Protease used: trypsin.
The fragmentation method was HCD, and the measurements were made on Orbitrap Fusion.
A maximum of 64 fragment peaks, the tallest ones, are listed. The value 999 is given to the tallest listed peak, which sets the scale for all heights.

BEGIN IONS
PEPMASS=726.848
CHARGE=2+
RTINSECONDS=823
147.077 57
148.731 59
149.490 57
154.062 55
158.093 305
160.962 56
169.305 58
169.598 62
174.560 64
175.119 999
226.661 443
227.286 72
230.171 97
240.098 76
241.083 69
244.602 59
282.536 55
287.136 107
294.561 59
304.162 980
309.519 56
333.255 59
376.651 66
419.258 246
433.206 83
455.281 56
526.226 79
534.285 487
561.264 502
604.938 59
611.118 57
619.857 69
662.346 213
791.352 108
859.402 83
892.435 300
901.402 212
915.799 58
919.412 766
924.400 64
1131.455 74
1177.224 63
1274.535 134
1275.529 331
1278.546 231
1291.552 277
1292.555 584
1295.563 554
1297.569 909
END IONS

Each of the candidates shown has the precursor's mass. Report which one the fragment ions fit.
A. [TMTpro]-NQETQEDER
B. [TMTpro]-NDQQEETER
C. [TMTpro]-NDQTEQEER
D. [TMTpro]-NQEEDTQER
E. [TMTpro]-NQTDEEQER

C fits best.

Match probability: 99%
Explained peaks: y1 175.12 | y2 304.16 | y3 433.21 | y4 561.26 | y6 791.35 | y7 919.41 | b1 419.26 | b2 534.29 | b3 662.35 | b5 892.44 | y1-NH3 158.09 | y2-NH3 287.14 | y7-H2O 901.40